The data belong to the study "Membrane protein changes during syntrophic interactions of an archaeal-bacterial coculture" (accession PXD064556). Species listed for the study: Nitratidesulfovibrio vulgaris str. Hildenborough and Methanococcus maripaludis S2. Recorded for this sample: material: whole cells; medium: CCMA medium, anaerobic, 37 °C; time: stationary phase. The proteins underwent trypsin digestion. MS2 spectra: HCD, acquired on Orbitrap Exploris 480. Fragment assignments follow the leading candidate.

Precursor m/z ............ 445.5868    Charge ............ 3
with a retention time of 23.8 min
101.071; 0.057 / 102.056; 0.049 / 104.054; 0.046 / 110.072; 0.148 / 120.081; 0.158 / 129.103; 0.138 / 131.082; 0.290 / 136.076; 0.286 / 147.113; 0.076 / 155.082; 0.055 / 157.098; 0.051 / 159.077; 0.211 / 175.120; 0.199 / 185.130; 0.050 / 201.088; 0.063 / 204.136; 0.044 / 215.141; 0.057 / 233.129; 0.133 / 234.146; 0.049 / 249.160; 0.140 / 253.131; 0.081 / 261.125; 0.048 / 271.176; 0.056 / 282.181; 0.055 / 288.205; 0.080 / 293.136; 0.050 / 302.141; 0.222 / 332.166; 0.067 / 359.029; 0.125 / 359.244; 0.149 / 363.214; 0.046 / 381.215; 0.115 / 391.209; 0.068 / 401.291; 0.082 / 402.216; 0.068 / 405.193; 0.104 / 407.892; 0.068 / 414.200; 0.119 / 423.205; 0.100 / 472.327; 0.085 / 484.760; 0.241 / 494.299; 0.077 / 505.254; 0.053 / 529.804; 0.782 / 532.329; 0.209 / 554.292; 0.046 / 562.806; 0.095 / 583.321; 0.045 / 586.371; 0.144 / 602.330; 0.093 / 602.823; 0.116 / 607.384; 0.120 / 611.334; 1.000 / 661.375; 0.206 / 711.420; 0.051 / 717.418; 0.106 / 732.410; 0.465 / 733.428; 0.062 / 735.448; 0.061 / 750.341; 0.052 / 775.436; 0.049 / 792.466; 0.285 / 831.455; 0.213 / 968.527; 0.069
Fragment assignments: 175.120 is y1 +R; 288.205 is y2 +I; 359.244 is y3 +A; 472.327 is y4 +I; 586.371 is y5 +N; 717.418 is y6 +M; 831.455 is y7 +N; 484.760 is y8^2 +H; 562.806 is y10^2 +GV; 611.334 is y11^2 +P; 407.892 is y11^3; 271.176 is y2-NH3; 554.292 is y10-NH3^2; 602.823 is y11-NH3^2; 423.205 is b8-H2O^2; 391.209 is int. PGVH; 505.254 is int. PGVHN; 104.054 is M immonium; 110.072 is H immonium
Top candidate: IPGVHNMNIAIR
Reliability: very strong, 99%
Modifications: none
Molecular formula: C58H99N19O15S
Share of listed intensity explained: 35%
Bond coverage: 10 of 11
Measured neutral mass: 1333.739 Da
Order not fixed by the main ion series: G3-V4
Looks chimeric with: VGQLIFSK (2+, m/z 446.27): 147.113 is y1; 157.098 is b2; 234.146 is y2; 381.215 is y3; 494.299 is y4; 607.384 is y5; 735.448 is y6; 792.466 is y7